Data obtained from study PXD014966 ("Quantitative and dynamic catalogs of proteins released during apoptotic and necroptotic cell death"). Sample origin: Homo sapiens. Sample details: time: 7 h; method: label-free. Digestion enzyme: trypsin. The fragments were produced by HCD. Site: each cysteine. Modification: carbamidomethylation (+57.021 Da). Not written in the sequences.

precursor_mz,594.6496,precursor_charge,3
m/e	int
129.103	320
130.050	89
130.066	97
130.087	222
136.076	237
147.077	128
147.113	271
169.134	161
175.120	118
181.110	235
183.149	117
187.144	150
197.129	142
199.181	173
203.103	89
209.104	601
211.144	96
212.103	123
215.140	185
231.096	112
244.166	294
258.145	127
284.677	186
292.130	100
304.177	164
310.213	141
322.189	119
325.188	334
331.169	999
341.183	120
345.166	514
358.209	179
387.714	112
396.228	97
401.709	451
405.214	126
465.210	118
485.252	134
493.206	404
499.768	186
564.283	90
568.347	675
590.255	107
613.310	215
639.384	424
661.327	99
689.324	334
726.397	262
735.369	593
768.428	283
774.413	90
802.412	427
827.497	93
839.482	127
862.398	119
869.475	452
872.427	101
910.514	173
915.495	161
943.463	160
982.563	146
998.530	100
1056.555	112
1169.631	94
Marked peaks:
147.113 → y1
735.369 → y6
872.427 → y7
943.463 → y8
1056.555 → y9
1169.631 → y10
209.104 → b2
322.189 → b3
485.252 → b4
613.310 → b5
726.397 → b6
839.482 → b7
910.514 → b8
129.103 → y1-H2O
130.087 → y1-NH3
258.145 → y2-H2O
130.066 → y2-NH3^2
304.177 → b3-H2O
181.110 → a2
405.214 → int. LYQ
136.076 → immonium Y
Potential peptides:
#1 HALYQLLAHPNFTEK	0.99
Chemical formula: C83H124N22O22 | Calculated mass: 1780.9261 Da | Bonds covered: 9 of 14 | Species: Homo sapiens | Precursor neutral mass: 1780.927 Da